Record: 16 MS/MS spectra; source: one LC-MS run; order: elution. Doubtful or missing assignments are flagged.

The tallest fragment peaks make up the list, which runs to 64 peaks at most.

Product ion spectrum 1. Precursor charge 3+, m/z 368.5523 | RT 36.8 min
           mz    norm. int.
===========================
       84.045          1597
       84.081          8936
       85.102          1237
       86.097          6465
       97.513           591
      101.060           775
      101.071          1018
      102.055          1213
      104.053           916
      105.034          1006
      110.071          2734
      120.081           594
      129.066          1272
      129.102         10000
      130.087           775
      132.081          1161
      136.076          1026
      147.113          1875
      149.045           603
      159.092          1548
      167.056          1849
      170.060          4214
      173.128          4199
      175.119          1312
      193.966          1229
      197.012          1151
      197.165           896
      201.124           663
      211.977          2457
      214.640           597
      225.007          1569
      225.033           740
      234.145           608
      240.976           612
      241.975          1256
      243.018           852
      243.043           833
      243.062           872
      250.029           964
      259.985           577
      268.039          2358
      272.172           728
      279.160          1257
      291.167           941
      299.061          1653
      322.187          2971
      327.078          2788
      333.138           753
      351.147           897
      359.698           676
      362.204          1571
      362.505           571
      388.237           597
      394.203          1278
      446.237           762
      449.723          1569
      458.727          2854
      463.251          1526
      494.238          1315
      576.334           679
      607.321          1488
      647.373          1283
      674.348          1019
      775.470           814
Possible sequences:
  AGSLKAITAGSK - confident
Order taken from the database: A1-G2, S3-L4
Interpreted peaks: 84.081 (imm(K-NH3)), 86.097 (imm(L/I)), 101.071 (a2), 129.066 (b2), 129.102 (y1-H2O), 130.087 (y1-NH3), 147.113 (y1), 234.145 (y2), 291.167 (y3), 362.204 (y4), 388.237 (y8^2), 463.251 (y5), 576.334 (y6), 647.373 (y7), 775.470 (y8)

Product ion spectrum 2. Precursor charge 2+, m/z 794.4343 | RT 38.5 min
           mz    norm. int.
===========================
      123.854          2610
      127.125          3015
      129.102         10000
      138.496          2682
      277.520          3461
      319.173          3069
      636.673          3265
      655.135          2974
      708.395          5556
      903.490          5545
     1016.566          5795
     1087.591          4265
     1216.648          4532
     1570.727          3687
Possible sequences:
  TAKAEAIVYKHGSGR - probable
Order taken from the database: T1-A2, K3-A4, V8-G12, S13-R15
Interpreted peaks: 319.173 (y3), 708.395 (y13^2), 903.490 (y8), 1016.566 (y9), 1087.591 (y10), 1216.648 (y11)

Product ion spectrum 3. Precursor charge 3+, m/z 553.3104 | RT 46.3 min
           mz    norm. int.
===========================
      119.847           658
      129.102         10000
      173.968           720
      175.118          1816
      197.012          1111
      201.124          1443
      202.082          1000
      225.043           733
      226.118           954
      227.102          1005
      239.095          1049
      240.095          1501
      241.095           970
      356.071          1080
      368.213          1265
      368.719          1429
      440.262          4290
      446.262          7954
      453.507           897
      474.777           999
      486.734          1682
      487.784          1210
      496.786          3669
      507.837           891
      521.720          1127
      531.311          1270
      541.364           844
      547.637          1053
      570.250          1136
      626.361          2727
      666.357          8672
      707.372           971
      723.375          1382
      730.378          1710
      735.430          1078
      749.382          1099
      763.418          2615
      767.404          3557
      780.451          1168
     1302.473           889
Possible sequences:
  RAEVLGHKTPEPAPR - probable
Order taken from the database: R1-G6, P10-E11, P12-P14
Interpreted peaks: 175.118 (y1), 227.102 (internal PE), 440.262 (y4), 446.262 (b8^2), 487.784 (b9-H2O^2), 496.786 (b9^2), 547.637 (precursor-NH3^3), 626.361 (b6), 666.357 (y6), 707.372 (y13-NH3^2), 735.430 (a7), 763.418 (b7), 767.404 (y7)

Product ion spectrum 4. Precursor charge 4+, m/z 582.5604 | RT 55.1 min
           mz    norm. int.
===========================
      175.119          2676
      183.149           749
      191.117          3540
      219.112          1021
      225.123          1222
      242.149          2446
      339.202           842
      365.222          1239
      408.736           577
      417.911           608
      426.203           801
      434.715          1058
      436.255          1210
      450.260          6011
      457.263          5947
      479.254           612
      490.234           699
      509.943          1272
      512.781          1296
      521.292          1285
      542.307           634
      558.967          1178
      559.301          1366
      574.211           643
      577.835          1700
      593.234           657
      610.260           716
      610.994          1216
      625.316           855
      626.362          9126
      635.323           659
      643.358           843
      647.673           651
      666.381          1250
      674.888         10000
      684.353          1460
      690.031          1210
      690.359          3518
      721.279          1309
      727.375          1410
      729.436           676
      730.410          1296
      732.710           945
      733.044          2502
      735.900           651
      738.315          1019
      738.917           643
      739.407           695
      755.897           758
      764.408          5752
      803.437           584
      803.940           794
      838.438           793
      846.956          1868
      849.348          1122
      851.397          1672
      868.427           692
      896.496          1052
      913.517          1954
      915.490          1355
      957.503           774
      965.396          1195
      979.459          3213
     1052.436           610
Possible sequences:
  AQRPEAASKRPRAGSSDAGSTVK - possible
Interpreted peaks: 426.203 (y9^2), 450.260 (b12^3), 490.234 (y11^2), 558.967 (y17^3), 559.301 (y17^3 isotope), 635.323 (b6-H2O), 666.381 (b12-NH3^2), 674.888 (b12^2), 730.410 (b14-NH3^2), 738.917 (b14^2), 851.397 (y9), 979.459 (y11)

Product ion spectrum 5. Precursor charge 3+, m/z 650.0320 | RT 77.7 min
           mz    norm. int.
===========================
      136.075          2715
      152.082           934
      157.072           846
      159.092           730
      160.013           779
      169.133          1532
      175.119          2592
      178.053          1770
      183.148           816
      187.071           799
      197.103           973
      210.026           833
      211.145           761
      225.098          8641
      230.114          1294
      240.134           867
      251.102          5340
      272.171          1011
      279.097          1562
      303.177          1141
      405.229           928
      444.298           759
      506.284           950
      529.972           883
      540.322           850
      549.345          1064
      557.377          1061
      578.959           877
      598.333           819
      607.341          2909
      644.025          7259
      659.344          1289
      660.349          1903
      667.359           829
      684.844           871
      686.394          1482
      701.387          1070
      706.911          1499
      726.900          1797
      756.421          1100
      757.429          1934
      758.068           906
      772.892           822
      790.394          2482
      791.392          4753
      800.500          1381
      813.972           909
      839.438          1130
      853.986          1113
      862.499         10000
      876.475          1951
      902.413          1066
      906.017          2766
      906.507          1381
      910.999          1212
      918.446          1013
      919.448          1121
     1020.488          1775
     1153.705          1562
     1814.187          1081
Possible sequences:
  HSPLTQMGPAKDKLVIGR - confident
Order taken from the database: Q6-M7, G8-A10, D12-K13, V15-G17
Interpreted peaks: 175.119 (y1), 183.148 (internal PL-CO), 197.103 (a2), 211.145 (internal PL), 225.098 (b2), 230.114 (internal TQ), 444.298 (y4), 557.377 (y5), 644.025 (precursor-H2O^3), 706.911 (y13^2), 757.429 (y14^2), 800.500 (y7), 813.972 (y15^2), 853.986 (y16-NH3^2), 862.499 (y16^2), 906.017 (y17^2), 1020.488 (b10), 1153.705 (y11)

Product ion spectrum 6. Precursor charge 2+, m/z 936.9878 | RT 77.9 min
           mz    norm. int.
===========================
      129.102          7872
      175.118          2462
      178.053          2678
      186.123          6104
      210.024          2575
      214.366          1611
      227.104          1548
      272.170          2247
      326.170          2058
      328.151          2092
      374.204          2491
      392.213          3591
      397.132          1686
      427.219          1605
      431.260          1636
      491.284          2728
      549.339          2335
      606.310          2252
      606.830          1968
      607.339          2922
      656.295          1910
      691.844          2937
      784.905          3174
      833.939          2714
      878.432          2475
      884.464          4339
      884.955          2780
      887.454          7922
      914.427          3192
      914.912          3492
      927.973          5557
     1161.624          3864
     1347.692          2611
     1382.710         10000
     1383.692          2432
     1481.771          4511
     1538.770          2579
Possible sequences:
  VPETVADARQSIDVGKTS - confident
Order taken from the database: P2-E3, A6-D7, A8-I12
Interpreted peaks: 186.123 (internal GK), 227.104 (internal PE), 326.170 (b3), 328.151 (internal PET), 374.204 (y4-H2O), 392.213 (y4), 427.219 (b4), 491.284 (y5), 606.310 (y6), 691.844 (b13^2), 833.939 (b16^2), 878.432 (y17-H2O^2), 884.464 (b17^2), 887.454 (y17^2), 927.973 (precursor-H2O^2), 1161.624 (y11), 1347.692 (y13), 1382.710 (b13), 1481.771 (b14), 1538.770 (b15)

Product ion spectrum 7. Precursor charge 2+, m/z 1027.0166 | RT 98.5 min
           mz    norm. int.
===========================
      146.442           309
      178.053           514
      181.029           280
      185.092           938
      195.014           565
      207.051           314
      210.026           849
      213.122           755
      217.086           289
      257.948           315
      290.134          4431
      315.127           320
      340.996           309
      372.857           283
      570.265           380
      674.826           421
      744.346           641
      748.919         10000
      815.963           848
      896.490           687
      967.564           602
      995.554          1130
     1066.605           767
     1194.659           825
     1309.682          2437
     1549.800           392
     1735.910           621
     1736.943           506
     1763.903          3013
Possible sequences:
  EARAAALAAAVAQDPAASGAPSS - probable
Order taken from the database: E1-A10, P15-A20, P21-S23
Interpreted peaks: 185.092 (internal PS), 290.134 (y3), 315.127 (internal AQD), 744.346 (y9), 896.490 (b10), 967.564 (a11), 995.554 (b11), 1066.605 (b12), 1194.659 (b13), 1309.682 (b14), 1735.910 (a20), 1763.903 (b20)

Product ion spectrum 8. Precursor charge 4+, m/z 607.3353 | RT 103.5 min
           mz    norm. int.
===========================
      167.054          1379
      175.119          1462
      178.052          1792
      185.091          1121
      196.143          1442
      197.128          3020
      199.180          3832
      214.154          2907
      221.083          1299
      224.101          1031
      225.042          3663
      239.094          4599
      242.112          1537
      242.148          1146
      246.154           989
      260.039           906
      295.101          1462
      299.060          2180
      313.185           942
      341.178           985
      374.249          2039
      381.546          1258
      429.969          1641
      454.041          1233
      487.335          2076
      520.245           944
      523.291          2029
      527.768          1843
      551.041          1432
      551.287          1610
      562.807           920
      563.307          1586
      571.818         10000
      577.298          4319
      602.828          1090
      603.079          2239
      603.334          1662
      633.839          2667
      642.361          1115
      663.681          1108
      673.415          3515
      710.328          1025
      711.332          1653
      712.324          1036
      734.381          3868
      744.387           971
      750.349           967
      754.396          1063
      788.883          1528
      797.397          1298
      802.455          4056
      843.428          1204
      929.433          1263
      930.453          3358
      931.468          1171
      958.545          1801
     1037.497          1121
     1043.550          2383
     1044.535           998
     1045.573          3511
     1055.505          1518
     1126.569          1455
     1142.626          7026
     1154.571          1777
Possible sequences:
  QLSSSGRPTASVIPSGVEWIKAR - probable
Order taken from the database: Q1-L2, S3-I13, G16-V17
Interpreted peaks: 175.119 (y1), 185.091 (internal PS), 214.154 (a2), 224.101 (internal PSG-H2O), 242.112 (internal PSG), 242.148 (b2), 246.154 (y2), 341.178 (internal PSGV), 374.249 (y3), 381.546 (y10^3), 487.335 (y4), 523.291 (y9^2), 527.768 (b11-H2O^2), 562.807 (y10-H2O^2), 563.307 (y10-NH3^2), 571.818 (y10^2), 577.298 (b12-H2O^2), 602.828 (precursor-H2O^4), 603.079 (precursor-NH3^4), 603.334 (precursor-NH3^4 isotope), 633.839 (b13-H2O^2), 673.415 (y5), 754.396 (b16-H2O^2), 802.455 (y6), 958.545 (y8), 1045.573 (y9), 1055.505 (b11-NH3), 1142.626 (y10), 1154.571 (b12-NH3)

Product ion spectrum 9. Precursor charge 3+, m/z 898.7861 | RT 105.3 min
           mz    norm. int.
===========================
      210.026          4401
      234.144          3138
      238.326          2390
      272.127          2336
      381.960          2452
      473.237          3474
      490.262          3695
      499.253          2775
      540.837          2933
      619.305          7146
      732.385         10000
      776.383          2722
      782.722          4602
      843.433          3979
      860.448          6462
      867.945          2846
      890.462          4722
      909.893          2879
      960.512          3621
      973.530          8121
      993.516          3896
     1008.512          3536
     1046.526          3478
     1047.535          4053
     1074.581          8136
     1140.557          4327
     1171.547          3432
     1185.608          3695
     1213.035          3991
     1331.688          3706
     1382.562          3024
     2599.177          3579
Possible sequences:
  YAKDALNLAQM(+15.99)QEQTLQLEQQSK - probable
Order taken from the database: Y1-N7, L8-A9, Q10-Q12, E13-Q14, S22-K23
Interpreted peaks: 234.144 (y2), 473.237 (y4-NH3), 490.262 (y4), 499.253 (internal QLEQ), 619.305 (y5), 732.385 (y6), 776.383 (b7), 860.448 (y7), 960.512 (b9), 973.530 (y8), 1074.581 (y9), 1185.608 (y10-NH3), 1331.688 (y11)

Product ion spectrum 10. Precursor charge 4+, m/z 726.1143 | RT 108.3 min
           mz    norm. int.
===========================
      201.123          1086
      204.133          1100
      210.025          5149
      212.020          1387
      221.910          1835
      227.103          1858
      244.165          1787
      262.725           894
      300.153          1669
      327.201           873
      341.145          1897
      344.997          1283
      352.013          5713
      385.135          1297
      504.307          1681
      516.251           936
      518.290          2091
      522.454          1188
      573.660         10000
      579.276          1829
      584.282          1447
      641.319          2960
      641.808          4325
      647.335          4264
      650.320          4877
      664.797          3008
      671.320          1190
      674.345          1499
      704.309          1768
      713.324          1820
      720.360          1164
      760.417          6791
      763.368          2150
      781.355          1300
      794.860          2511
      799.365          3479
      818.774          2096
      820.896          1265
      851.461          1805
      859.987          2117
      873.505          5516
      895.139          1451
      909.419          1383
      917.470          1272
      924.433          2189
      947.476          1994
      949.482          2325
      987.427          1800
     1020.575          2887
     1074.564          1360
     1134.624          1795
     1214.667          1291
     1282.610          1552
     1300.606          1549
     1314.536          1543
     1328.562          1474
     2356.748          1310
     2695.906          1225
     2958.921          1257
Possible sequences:
  QAALKSHYADVDPENQNFLLESNLGK - probable
Order taken from the database: Q1-D12, P13-E14, N15-Q16, S22-L24, G25-K26
Interpreted peaks: 204.133 (y2), 341.145 (internal PEN), 518.290 (y5), 641.319 (b12-H2O^2), 641.808 (b12-NH3^2), 647.335 (y6), 650.320 (b12^2), 760.417 (y7), 763.368 (b14^2), 873.505 (y8), 1020.575 (y9), 1134.624 (y10), 1282.610 (b12-NH3)

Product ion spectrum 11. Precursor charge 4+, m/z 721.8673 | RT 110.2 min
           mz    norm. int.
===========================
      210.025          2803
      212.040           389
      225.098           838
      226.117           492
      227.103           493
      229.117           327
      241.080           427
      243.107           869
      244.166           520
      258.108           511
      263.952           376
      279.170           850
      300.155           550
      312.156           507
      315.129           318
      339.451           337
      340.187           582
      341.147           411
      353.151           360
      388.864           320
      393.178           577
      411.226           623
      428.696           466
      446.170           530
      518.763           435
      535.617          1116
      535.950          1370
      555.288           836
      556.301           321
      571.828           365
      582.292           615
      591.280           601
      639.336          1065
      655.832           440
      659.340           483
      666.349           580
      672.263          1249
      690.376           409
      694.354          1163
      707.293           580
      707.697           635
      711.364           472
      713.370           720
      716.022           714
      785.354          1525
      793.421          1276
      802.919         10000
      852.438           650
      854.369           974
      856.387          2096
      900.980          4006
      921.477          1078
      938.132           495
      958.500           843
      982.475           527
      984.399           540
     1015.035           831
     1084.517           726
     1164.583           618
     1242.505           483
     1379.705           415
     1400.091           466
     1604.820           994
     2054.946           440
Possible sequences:
  MGGEAPELALDPVPQDASTKKLSEC(+57.02)LK - probable
Order taken from the database: M1-A5, P6-E7, P14-Q15, D16-K27
Interpreted peaks: 226.117 (internal PQ), 227.103 (internal PE), 229.117 (internal LD), 258.108 (internal GEA), 300.155 (internal ALD), 312.156 (internal DPV), 315.129 (internal QDA), 340.187 (internal PEL), 341.147 (internal PQD), 411.226 (internal APEL), 446.170 (b5), 535.617 (y14^3), 535.950 (y14^3 isotope), 639.336 (y17^3), 672.263 (b7), 690.376 (y12^2), 785.354 (b8), 802.919 (y14^2), 852.438 (y15^2), 856.387 (b9), 900.980 (y16^2), 958.500 (y17^2), 1015.035 (y18^2), 1084.517 (b11), 1379.705 (y12), 1604.820 (y14)

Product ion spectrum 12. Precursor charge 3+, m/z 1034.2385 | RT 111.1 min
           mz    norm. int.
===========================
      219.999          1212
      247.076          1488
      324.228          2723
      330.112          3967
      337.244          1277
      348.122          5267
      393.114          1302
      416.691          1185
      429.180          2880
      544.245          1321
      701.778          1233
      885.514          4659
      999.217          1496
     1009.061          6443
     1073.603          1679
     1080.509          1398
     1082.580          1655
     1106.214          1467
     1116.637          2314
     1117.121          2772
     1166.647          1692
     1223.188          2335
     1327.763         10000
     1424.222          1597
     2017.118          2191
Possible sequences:
  DMTVPILVSKPPVFTGKDKTEPIKGFQK - possible
Interpreted peaks: 247.076 (b2), 324.228 (internal PIL), 330.112 (b3-H2O), 348.122 (b3), 429.180 (b4-H2O), 544.245 (b5), 1009.061 (y18^2), 1116.637 (y20^2), 1327.763 (y24^2), 2017.118 (y18)

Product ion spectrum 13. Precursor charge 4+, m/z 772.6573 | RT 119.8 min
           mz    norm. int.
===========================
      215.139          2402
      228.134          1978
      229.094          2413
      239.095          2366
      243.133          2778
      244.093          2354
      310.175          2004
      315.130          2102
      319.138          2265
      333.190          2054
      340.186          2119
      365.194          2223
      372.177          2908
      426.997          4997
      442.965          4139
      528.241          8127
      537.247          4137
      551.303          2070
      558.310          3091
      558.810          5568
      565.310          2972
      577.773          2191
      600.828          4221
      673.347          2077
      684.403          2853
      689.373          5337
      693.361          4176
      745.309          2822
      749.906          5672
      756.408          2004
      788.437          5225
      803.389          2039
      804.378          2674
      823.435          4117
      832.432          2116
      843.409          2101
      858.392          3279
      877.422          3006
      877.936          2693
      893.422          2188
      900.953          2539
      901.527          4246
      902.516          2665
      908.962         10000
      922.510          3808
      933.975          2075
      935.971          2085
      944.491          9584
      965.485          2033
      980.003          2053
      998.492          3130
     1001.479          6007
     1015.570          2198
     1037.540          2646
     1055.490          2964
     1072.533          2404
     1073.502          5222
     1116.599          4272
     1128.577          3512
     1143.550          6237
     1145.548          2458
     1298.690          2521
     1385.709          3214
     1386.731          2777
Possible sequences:
  VAGHPNIVINNAAGNFISPTERLSPNAWK - confident
Order taken from the database: V1-G3, P5-I7, G14-N15, P19-A27, W28-K29
Interpreted peaks: 228.134 (b3), 319.138 (internal GNF), 333.190 (y2), 365.194 (b4), 565.310 (b11^2), 600.828 (b12^2), 689.373 (b7), 693.361 (y12^2), 749.906 (y13^2), 788.437 (b8), 823.435 (y14^2), 901.527 (b9), 908.962 (y16^2), 935.971 (y17-NH3^2), 944.491 (y17^2), 980.003 (y18^2), 1015.570 (b10), 1128.577 (b22-NH3^2), 1298.690 (y11), 1385.709 (y12)

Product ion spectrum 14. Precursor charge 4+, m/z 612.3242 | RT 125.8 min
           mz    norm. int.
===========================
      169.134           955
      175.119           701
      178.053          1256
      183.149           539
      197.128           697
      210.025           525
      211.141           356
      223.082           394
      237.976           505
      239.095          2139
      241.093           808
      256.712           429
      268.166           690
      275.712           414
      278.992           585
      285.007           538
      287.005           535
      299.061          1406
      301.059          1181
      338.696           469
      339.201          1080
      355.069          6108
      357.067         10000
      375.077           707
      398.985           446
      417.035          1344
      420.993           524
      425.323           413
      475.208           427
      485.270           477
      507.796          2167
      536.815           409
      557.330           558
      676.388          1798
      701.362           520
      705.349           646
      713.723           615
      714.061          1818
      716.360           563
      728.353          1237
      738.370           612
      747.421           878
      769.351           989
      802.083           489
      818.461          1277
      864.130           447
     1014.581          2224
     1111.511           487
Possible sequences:
  NKEIQDLEESFVPVAAPLGHPR - probable
Order taken from the database: N1-I4, Q5-D6, L7-F11, P13-V14, P17-P21
Interpreted peaks: 175.119 (y1), 268.166 (internal PVA), 338.696 (y6^2), 339.201 (internal PVAA), 485.270 (b4), 507.796 (y10^2), 557.330 (y11^2), 676.388 (y6), 728.353 (b6), 747.421 (y7), 818.461 (y8), 1014.581 (y10)

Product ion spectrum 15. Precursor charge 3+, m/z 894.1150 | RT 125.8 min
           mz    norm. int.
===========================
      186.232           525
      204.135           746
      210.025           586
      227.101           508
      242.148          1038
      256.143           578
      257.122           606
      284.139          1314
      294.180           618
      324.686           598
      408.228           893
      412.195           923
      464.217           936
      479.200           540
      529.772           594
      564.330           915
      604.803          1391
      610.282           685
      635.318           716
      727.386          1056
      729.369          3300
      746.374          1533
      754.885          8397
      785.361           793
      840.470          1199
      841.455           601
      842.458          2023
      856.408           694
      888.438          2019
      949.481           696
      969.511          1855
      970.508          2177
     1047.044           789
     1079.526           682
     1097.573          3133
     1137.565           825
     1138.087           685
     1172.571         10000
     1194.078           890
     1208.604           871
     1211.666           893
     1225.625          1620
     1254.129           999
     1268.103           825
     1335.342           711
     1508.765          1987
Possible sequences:
  IREGMAALQSDPWQQELYRNFK - confident
Order taken from the database: I1-A7, S10-D11, F21-K22
Interpreted peaks: 242.148 (internal LQ), 256.143 (internal PW-CO), 257.122 (internal QQ), 284.139 (internal PW), 294.180 (y2), 408.228 (y3), 412.195 (internal PWQ), 564.330 (y4), 604.803 (y9-NH3^2), 635.318 (b12^2), 727.386 (y5), 729.369 (b7), 746.374 (y11-NH3^2), 754.885 (y11^2), 840.470 (y6), 842.458 (b8), 856.408 (b15^2), 888.438 (precursor-NH3^3), 969.511 (y7), 970.508 (b9), 1097.573 (y8), 1172.571 (b11), 1194.078 (b20^2), 1208.604 (y9-NH3), 1225.625 (y9), 1508.765 (y11)

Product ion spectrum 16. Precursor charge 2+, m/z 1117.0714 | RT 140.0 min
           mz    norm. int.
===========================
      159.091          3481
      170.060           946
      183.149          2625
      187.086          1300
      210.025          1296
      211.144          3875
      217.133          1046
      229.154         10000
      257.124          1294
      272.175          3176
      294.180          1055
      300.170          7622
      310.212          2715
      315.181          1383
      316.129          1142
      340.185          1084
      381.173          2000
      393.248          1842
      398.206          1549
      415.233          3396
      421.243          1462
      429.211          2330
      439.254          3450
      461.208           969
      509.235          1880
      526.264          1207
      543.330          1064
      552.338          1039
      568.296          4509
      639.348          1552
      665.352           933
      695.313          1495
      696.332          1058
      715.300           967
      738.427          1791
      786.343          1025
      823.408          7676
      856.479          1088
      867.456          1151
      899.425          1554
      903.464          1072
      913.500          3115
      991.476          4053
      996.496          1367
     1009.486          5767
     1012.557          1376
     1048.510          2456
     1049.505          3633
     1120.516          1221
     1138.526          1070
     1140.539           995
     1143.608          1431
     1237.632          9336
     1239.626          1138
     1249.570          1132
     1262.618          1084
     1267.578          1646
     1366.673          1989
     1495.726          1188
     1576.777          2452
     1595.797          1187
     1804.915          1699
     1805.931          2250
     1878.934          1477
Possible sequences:
  LWEPLVEEPPADQWKWPI - confident
Order taken from the database: L1-W2, P9-W14, P17-I18
Interpreted peaks: 159.091 (imm(W)), 211.144 (y2-H2O), 229.154 (y2), 272.175 (a2), 300.170 (b2), 310.212 (internal PLV), 340.185 (internal EPL), 381.173 (internal PPAD), 415.233 (y3), 429.211 (b3), 439.254 (internal EPLV), 509.235 (internal PPADQ), 526.264 (b4), 543.330 (y4), 568.296 (internal PLVEE), 639.348 (b5), 665.352 (internal PLVEEP), 695.313 (internal PPADQW), 867.456 (b7), 996.496 (b8), 1237.632 (y10), 1366.673 (y11), 1495.726 (y12), 1576.777 (y13-H2O), 1804.915 (y15), 1805.931 (y15 isotope)

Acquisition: The study covers Homo sapiens and Mus musculus. The proteins underwent trypsin digestion. Mass spectrometer used: Q Exactive.